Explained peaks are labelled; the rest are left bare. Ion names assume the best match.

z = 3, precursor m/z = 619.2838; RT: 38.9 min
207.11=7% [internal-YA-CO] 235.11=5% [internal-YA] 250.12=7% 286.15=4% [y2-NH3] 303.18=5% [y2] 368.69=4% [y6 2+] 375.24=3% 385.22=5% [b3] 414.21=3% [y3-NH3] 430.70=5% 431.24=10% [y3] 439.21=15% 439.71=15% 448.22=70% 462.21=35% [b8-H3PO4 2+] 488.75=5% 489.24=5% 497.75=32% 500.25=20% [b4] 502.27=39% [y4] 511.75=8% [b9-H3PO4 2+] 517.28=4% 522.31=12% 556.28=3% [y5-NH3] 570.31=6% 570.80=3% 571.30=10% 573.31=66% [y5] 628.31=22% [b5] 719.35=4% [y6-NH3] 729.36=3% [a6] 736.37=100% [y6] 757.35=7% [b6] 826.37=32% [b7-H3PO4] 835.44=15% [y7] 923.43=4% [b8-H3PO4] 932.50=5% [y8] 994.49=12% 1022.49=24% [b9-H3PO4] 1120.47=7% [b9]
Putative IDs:
- RLDDQES[+79.9663]PVYAAQQR [very strong, 99%]
Calculated monoisotopic mass: 1854.8262 Da | Mass error: +1.8 ppm | Explained intensity: 68% | Bonds covered: 11 of 14 | Protein match: Paired amphipathic helix protein Sin3a (SIN3A, Q96ST3) | Position in protein: 4-18 | Protein's organism: Homo sapiens | Observed mass: 1854.830 Da | Order taken from the database: R1-D3, Q14-R15

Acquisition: Sample from Homo sapiens. Digestion: trypsin. Instrument: Q Exactive HF-X; fragmentation: HCD.